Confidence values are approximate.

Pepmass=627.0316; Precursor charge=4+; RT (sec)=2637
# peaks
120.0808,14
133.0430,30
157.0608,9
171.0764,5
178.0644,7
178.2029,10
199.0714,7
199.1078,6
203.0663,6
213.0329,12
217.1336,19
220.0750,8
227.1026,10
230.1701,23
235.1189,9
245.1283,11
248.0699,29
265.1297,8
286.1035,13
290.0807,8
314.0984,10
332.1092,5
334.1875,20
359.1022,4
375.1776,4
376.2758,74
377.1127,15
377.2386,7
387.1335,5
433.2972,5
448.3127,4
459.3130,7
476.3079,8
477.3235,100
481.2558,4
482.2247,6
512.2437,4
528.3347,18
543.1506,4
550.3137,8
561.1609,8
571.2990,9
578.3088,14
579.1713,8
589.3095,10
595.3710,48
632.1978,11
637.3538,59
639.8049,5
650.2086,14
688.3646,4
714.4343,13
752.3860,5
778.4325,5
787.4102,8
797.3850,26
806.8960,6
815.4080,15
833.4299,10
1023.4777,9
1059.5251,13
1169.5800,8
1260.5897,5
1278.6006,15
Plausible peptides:
1. SC[+57.0215]ESDAPFPVHPGTPEC[+57.0215]C[+57.0215]TK[+229.1629]: 99%
Precursor mass error: -0.0 ppm; Intensity explained: 69%; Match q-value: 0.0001; Source protein: Vitamin D-binding protein (Gc, P21614); Protein's organism: Mus musculus
Assignments: [(120.0808, "immonium F"), (133.0430, "immonium C(cam)"), (199.1078, "int(TP)"), (203.0663, "int(SD)"), (217.1336, "int(PF-CO)"), (220.0750, "a2"), (227.1026, "int(PE)"), (230.1701, "intact tag"), (235.1189, "int(HP)"), (245.1283, "int(PF)"), (248.0699, "b2"), (290.0807, "int(C[+57.0215]E)"), (314.0984, "int(ESD-H2O)"), (332.1092, "int(ESD)"), (334.1875, "int(PVH)"), (359.1022, "b3-H2O"), (376.2758, "y1"), (377.1127, "b3"), (387.1335, "int(PEC[+57.0215])"), (459.3130, "y2-H2O"), (477.3235, "y2"), (481.2558, "int(FPVH)"), (482.2247, "int(PGTPE)"), (512.2437, "y6++"), (561.1609, "b5-H2O"), (578.3088, "int(PFPVH)"), (579.1713, "b5"), (589.3095, "int(PVHPGT)"), (632.1978, "b6-H2O"), (637.3538, "y3"), (639.8049, "y9++"), (650.2086, "b6"), (797.3850, "y4"), (1023.4777, "y6"), (1260.5897, "y9-H2O"), (1278.6006, "y9")]

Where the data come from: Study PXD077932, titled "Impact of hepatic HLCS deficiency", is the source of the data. The sample under study is from Mus musculus. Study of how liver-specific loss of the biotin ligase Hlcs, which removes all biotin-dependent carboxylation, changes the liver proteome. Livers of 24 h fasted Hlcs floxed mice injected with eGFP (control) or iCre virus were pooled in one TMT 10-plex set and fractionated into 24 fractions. Protein cleavage by trypsin. The measurements used Orbitrap Fusion Lumos as the mass spectrometer and HCD for fragmentation.